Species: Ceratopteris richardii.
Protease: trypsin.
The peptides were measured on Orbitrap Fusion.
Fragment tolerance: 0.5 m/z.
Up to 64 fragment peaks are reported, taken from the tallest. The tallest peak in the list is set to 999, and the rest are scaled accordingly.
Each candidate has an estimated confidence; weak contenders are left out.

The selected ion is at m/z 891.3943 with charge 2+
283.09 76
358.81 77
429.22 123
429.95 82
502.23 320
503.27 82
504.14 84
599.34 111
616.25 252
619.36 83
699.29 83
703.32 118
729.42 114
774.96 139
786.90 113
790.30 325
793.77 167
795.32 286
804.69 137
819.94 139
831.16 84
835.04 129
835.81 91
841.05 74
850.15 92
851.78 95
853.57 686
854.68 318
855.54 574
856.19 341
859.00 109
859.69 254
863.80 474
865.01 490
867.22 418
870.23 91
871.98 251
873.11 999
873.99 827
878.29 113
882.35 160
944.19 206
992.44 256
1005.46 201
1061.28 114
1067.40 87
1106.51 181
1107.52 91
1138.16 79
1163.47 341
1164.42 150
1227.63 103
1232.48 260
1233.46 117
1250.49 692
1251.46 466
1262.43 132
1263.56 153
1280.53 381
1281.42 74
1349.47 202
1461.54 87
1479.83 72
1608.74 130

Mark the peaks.
y4 502.23
y5 +N 616.25
y6 +S 703.32
y7 +S 790.30
y9 +NT 1005.46
y10 +T 1106.51
y11 +G 1163.47
y12 +S 1250.49
b6 619.36
b10 992.44
b13 +SSN 1280.53
y5-17 599.34
y12-18 1232.48
y15-18^2 795.32
b13-18 1262.43
b13-17 1263.56
b15-17 1461.54
a5 504.14
y13 or a14 1349.47
precursor-18^2 882.35
y4+i 503.27
y10+i 1107.52
y11+i 1164.42
y12+i 1251.46
b13+i 1281.42

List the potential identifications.
SSEEVSGTNTSSNPTER, confident, 99%

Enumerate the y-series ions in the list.
y4, y5, y6, y7, y9, y10, y11 and y12.

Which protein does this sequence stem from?
NAD(P)-binding domain-containing protein (KP509_19G020200, A0A8T2SIB7), residues 64 to 80.

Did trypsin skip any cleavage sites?
No site was missed.

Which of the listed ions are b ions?
b6, b10 and b13.